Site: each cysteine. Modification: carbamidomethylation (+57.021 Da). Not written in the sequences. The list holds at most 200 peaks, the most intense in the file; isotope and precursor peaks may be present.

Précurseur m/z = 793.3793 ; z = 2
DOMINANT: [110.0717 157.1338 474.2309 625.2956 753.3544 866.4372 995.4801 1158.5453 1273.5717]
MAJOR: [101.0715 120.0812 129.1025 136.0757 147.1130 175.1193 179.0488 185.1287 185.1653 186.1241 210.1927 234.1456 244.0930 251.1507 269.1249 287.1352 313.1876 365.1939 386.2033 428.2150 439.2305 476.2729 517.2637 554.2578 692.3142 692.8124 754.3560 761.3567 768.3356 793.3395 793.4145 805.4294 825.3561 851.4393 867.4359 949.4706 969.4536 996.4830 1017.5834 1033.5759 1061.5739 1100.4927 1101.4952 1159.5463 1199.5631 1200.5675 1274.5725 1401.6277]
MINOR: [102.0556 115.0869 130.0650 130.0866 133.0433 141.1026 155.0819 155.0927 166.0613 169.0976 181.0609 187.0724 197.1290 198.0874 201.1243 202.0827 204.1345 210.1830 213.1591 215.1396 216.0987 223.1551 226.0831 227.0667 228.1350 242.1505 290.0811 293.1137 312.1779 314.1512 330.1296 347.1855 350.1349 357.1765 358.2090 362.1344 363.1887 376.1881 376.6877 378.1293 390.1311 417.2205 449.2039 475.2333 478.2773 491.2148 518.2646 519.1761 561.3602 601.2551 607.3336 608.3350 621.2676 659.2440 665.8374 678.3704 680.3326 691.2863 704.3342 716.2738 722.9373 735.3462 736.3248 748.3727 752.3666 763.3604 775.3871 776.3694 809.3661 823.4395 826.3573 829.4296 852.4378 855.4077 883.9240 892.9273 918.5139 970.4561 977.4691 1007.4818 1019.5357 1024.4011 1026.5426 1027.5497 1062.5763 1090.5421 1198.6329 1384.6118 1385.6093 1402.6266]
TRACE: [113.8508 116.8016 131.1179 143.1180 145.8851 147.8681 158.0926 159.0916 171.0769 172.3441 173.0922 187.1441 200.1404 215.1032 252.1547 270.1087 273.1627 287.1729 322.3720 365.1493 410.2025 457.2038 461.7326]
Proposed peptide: ALQDYELQADTYR (0.99)
Mods: none
Elemental formula: C69H104N18O25
Precursor mass error: +1.3 ppm
Share of listed intensity explained: 38%
Cleavages seen: 10 of 12
From protein: Envoplakin (EVPL, Q92817)
Residues: 817-829
Protein's organism: Homo sapiens
Residues whose order the peaks leave open: A1-L2, T11-Y12
Identified fragments:
mz,ion
101.07,imm(Q)
102.06,imm(E)
136.08,imm(Y)
157.13,a2+
158.09,y1-NH3+
175.12,y1+
185.13,b2+
313.19,b3+
357.18,int. LQD
410.20,b4-H2O+
428.22,b4+
439.23,y3+
554.26,y4+
625.30,y5+
692.31,y11-H2O++
692.81,y11-H2O++ iso1
735.35,y6-H2O+
736.32,y6-NH3+
753.35,y6+
754.36,y6+ iso1
866.44,y7+
867.44,y7+ iso1
977.47,y8-H2O+
995.48,y8+
996.48,y8+ iso1
1158.55,y9+
1159.55,y9+ iso1
1273.57,y10+
1274.57,y10+ iso1
1384.61,y11-NH3+
1385.61,y11-NH3+ iso1
1401.63,y11+
1402.63,y11+ iso1

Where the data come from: This one is from Homo sapiens. Experimental condition: material: stimulated saliva; extract: LysC and trypsin digest; method: nano-LC C18 reversed phase, Q Exactive HF, top12 DDA HCD. These are HCD spectra.